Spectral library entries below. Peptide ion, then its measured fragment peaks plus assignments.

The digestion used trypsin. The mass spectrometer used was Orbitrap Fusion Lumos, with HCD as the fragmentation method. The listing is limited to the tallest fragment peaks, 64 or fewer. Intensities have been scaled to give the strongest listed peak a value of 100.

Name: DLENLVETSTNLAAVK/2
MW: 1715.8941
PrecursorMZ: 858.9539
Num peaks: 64
120.08 12
129.10 21 y1-H2O
130.09 8 y1-NH3
136.08 12
147.11 18 y1
159.09 5
175.12 6
183.15 6
185.17 7
199.11 5
200.14 14 int NL-CO
201.12 68 a2
215.14 5 int LE-CO
216.10 6 int TN
219.13 5
226.08 14 int EN-H2O
227.10 8
228.14 14 int NL
229.12 38 b2
243.13 5 int LE
244.09 21 int EN
246.18 11 y2
311.17 5
317.22 19 y3
327.20 8 int NLV
339.17 8 int LEN-H2O
340.15 6 b3-H2O
343.16 6
357.18 17 int LEN
358.16 24 b3
385.17 7
388.26 19 y4
393.22 5
411.23 7
426.23 6
427.18 8
454.20 7 b4-H2O
455.18 11 b4-NH3
456.25 7 int ENLV
472.21 45 b4
501.34 8 y5
540.27 17
545.26 8
557.30 14 a5
568.26 14 b5-NH3
585.29 55 b5
615.38 6 y6
639.34 9
667.33 7 b6-NH3
684.36 7 b6
716.43 11 y7
803.46 23 y8
869.44 5
870.43 5
887.45 7
904.51 46 y9
997.52 7
1003.50 5
1015.54 11 y10-H2O
1033.55 100 y10
1114.61 5 y11-H2O
1132.62 75 y11
1245.71 11 y12
1359.75 8 y13
ID confidence: high

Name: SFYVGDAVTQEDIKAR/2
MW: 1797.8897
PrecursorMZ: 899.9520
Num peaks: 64
120.08 8 imm. F
129.10 17
136.08 98 imm. Y
147.11 4
173.13 12 int VT-CO
175.12 14 y1
185.17 4
201.12 9 int VT
207.11 69 a2
235.11 63 b2
235.14 29 int YV-CO
244.09 5 int GDA
246.16 17 y2
261.16 7
263.14 12 int YV
272.13 5 int VGD
283.14 5
315.17 7
341.15 5
342.13 6
343.16 11 int VGDA
353.15 18
374.25 15 y3
380.16 5 b3-H2O
389.22 5
398.17 99 b3
435.19 11 int YVGD
442.23 5
469.25 7 a4
487.34 26 y4
488.22 4
497.24 9 b4
502.16 4
506.23 4
565.81 5 y10^2+
575.32 6
593.26 10
602.36 13 y5
651.28 7 b6-H2O
651.84 17 y12^2+
701.37 21 y13^2+
703.38 22
722.32 8 b7-H2O
731.41 16 y6
734.39 8
740.33 10 b7
744.36 9
782.91 19 y14^2+
816.46 11
859.47 23 y7
887.50 17
943.49 5 y8-NH3
959.50 9
960.51 100 y8
986.57 6
1059.58 41 y9
1130.62 37 y10
1146.60 7
1245.65 23 y11
1285.65 7 y12-NH3
1302.67 97 y12
1401.74 28 y13
1487.72 5
1565.81 5
ID confidence: high

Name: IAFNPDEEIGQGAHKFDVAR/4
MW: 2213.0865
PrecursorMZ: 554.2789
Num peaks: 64
120.08 38 imm. F
129.10 9
136.08 15
143.12 5
147.11 5
157.13 30 a2
173.13 19
175.12 10 y1
185.13 24 b2
185.17 18
191.12 11 int AF-CO
199.18 5
201.12 8
213.09 11 int PD
213.16 6
215.14 5
217.10 8
219.11 6 int AF
233.10 4
234.12 5 int FN-CO
235.14 5
245.09 6
261.09 9
262.12 22 int FN
272.17 20
332.20 6 b3
333.16 6 int AFN
342.13 10 int PDE
345.23 16 y3
436.74 7 y7^2+
446.24 26 b4
460.25 5 y4
471.17 11 int PDEE
500.77 16 y9^2+
556.29 11 y10-NH3^2+
564.80 6 y10^2+
584.29 7
590.29 45 y16^3+
593.31 100 y11^2+
607.32 12 y5
622.64 5
628.31 7 y17^3+
649.85 45 y12^2+
658.32 7 b6
674.34 5
688.36 5
705.37 7 y13-H2O^2+
705.87 7 y13-H2O^2+ 13C
714.37 21 y13^2+
722.88 25
735.42 8 y6
737.39 4
769.89 9 y14-H2O^2+
778.90 22 y14^2+
779.40 24 y14^2+ 13C
787.36 6 b7
836.41 12 y15^2+
850.47 5
872.47 8 y7
876.43 6 y16-NH3^2+
884.94 44 y16^2+
916.41 13 b8
942.46 6
1000.53 6 y9
ID confidence: high